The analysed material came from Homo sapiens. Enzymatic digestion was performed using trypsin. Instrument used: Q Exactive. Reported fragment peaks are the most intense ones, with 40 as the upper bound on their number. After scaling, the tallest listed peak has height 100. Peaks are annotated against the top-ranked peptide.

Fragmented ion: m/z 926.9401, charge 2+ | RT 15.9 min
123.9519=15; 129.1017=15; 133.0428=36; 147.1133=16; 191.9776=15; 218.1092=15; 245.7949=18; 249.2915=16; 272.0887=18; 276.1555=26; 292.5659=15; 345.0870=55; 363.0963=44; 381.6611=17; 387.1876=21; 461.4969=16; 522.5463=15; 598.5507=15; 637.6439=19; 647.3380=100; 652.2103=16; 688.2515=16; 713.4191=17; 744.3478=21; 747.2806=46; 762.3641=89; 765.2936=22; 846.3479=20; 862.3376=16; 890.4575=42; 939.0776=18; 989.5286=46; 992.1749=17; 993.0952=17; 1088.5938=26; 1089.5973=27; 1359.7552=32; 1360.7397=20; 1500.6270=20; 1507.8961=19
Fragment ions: 147.1133 y1 | 276.1555 y2 | 647.3380 y6 | 762.3641 y7 | 890.4575 y8 | 989.5286 y9 | 1088.5938 y10 | 1359.7552 y13 | 363.0963 b3 | 652.2103 b6 | 765.2936 b7 | 129.1017 y1-18 | 387.1876 y3-18 | 744.3478 y7-18 | 345.0870 b3-18 | 747.2806 b7-18 | 846.3479 b8-18 | 133.0428 Imm-C(cam) | 1089.5973 y10 13C
Top hit: DSC(cam)MGTLVVKN(deam)GGKEEK
Estimated confidence: 0.99
Lower-ranked matches: none in contention
Molecular formula: C75H129N21O29S2 | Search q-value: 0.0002 | Species: Bos taurus